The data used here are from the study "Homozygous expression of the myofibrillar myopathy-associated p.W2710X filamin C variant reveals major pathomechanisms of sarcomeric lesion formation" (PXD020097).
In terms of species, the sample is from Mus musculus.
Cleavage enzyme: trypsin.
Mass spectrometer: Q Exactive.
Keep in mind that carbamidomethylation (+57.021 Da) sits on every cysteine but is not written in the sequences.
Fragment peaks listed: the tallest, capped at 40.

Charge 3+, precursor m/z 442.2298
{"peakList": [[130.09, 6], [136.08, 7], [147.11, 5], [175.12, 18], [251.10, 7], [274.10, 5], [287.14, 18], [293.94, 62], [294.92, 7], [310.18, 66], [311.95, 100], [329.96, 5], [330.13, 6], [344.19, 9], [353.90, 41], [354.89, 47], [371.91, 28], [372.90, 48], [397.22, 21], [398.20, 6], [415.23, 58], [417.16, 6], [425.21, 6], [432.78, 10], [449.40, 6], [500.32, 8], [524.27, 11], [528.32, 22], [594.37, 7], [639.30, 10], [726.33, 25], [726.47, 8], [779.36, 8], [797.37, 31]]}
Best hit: KSQAIASDVDYK, 99%
Calculated mass: 1323.6670 Da; Share of listed intensity explained: 46%; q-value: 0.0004; Protein: Nebulin (Neb, A0A571BF58); Protein's organism: Mus musculus; Precursor neutral mass: 1323.668 Da; Residues the ladder does not order: K1-Q3
Explained peaks:
- 147.11: y1+
- 310.18: y2+
- 425.21: y3+
- 524.27: y4+
- 639.30: y5+
- 726.33: y6+
- 797.37: y7+
- 344.19: b3+
- 415.23: b4+
- 528.32: b5+
- 130.09: y1-NH3+
- 779.36: y7-H2O+
- 397.22: b4-H2O+
- 398.20: b4-NH3+
- 500.32: a5+
- 274.10: int(ASD)
- 287.14: int(SQA)
- 330.13: int(DVD)
- 417.16: int(SDVD)
- 136.08: imm. Y